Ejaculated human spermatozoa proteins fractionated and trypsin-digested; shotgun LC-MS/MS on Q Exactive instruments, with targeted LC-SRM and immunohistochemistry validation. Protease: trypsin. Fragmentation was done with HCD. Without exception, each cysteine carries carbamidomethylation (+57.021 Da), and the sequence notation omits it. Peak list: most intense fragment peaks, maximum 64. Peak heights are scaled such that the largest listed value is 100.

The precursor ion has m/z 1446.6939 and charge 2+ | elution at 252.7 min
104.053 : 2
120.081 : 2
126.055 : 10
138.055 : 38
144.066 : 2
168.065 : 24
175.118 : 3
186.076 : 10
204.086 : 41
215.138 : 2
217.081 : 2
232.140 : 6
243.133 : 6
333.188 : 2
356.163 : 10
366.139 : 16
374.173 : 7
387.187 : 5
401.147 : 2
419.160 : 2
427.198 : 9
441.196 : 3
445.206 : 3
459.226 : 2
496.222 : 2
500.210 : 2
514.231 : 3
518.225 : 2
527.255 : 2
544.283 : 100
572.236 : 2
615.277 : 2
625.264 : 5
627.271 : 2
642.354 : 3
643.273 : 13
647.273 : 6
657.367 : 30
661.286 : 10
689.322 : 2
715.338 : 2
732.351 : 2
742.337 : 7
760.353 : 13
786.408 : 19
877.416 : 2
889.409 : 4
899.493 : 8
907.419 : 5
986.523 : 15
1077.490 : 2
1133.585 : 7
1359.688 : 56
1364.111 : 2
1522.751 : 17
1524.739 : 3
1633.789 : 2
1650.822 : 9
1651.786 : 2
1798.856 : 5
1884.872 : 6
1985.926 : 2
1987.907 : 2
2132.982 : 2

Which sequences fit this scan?
EIMASEVFTSFQYPEFSIELPNTGR
Probability: 99%

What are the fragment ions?
544.283 (y5), 1359.688 (y12), 657.367 (y6), 786.408 (y7), 1522.751 (y13), 986.523 (y9), 643.273 (b6-H2O), 760.353 (b7), 661.286 (b6), 356.163 (b3-H2O), 1650.822 (y14), 427.198 (b4-H2O), 899.493 (y8), 374.173 (b3), 742.337 (b7-H2O), 1133.585 (y10), 232.140 (y2), 243.133 (b2), 387.187 (int. ASEV), 907.419 (b8), 889.409 (b8-H2O), 445.206 (b4), 514.231 (b5-H2O), 175.118 (y1), 104.053 (immonium M), 419.160 (int. MASE), 1077.490 (b10-H2O), 527.255 (y5-NH3), 215.138 (a2), 518.225 (int. QYPE), 120.081 (immonium F), 1633.789 (y14-NH3), 333.188 (y3), 217.081 (int. SE)

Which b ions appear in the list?
b2, b3, b4, b6, b7 and b8.

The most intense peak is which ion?
That's y5 at m/z 544.283, in other words the last 5 residues (PNTGR), charge 1+.

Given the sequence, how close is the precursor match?
The error is +1.6 ppm relative to the theoretical m/z of 1446.6917.

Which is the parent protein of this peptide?
Protein-glutamine gamma-glutamyltransferase 4 (TGM4, P49221), residues 574 to 598.